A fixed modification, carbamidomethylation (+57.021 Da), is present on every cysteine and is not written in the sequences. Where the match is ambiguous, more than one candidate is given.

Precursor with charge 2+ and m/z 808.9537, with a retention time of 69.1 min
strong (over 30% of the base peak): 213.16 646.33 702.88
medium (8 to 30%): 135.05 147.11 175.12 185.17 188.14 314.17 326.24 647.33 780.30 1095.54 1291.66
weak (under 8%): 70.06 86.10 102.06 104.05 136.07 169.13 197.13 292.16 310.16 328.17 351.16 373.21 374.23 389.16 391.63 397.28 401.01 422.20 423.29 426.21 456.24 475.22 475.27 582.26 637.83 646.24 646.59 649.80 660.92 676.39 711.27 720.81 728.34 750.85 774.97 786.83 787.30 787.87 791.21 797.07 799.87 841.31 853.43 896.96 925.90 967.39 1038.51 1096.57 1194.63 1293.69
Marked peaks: y1 +K (147.11); y8 (853.43); y10 +NA (1038.51); y11 +G (1095.54); y13 +PV (1291.66); y13++ (646.33); y14++ +L (702.88); b2 +IV (213.16); b3 +L (326.24); b4 +P (423.29); b13 (1194.63); y2-H2O (292.16); y13-NH3++ (637.83); b7-NH3 (676.39); a2 (185.17); PV internal (197.13); Imm-P (70.06); Imm-L/I (86.10)
Interpretation: IVLPVGNAGNTSALYK, probability 99%
Error: -0.3 ppm; Cleavages seen: 8 of 15; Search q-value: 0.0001; Protein match: Threonine synthase (thrC, I3R8R5); Species: Haloferax mediterranei

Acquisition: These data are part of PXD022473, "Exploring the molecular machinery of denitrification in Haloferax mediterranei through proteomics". In terms of species, the sample is from Haloferax mediterranei ATCC 33500. Peptides were generated by digestion with trypsin. Precursor fragmentation: CID.